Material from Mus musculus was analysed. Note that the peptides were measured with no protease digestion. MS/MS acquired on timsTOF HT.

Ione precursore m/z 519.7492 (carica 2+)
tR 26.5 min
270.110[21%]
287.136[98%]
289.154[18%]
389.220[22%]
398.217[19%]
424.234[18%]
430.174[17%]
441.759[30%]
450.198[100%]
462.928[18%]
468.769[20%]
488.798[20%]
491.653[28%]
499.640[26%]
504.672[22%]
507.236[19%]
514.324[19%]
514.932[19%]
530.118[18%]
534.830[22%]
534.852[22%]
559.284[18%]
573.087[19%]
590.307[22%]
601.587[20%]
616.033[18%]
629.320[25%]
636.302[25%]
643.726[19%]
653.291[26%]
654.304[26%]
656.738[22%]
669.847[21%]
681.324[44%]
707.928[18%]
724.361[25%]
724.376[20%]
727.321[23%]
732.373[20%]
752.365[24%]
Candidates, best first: {"AAAVFEYPGN": "60%"}
Observed mass: 1037.484 Da
Peak annotations:
* 270.110 = y3-NH3
* 287.136 = y3
* 389.220 = int. AAVF
* 450.198 = y4
* 752.365 = b7